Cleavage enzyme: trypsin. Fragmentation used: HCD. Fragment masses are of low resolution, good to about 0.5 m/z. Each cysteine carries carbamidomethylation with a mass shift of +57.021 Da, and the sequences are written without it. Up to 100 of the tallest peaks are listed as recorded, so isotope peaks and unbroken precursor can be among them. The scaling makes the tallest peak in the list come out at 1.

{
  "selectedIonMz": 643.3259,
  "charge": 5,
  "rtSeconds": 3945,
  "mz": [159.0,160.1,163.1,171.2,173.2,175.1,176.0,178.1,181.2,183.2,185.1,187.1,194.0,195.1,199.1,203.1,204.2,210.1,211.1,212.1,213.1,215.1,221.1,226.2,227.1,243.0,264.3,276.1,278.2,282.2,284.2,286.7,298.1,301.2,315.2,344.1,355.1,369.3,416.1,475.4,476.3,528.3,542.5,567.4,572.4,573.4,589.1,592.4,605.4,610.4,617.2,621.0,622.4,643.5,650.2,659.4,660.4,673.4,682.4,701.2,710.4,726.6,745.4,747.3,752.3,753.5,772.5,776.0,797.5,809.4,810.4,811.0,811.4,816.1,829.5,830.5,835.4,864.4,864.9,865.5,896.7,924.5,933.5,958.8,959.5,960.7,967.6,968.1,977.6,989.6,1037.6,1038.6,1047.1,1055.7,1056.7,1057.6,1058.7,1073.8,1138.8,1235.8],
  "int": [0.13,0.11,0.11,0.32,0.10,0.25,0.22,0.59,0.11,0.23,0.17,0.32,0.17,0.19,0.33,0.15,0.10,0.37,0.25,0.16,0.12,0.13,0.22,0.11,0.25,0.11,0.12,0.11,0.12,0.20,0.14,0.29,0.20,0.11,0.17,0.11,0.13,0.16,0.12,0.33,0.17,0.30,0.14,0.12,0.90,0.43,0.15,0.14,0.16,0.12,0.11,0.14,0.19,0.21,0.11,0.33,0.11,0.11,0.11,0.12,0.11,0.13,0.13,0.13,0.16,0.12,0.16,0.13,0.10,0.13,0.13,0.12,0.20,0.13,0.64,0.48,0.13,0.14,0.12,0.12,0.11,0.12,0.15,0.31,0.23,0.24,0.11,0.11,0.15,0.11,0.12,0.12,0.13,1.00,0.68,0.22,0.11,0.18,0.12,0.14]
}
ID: LPTTLELGHCIIHAENDDKPEGLSPSVNR, probability 99%
Modified residues: only the fixed ones
Elemental formula: C137H222N40O47S
Calculated mass: 3211.5932 Da
Mass error: -0.0 ppm
Backbone bonds with an ion: 9 of 28
Observed mass: 3211.593 Da
Order taken from the database: L1-I11, I12-H13, A14-K19, P20-E21, S26-N28
Peak assignments: y1 175.1; y4 475.4; y5 572.4; y6 659.4; y7 772.5; y8 829.5; y10 1055.7; y10 2+ 528.3; y16 2+ 864.4; y18 2+ 989.6; b11 1235.8; a2 183.2; a3 284.2; y5 M+1 573.4; y6 M+1 660.4; y10 M+1 1056.7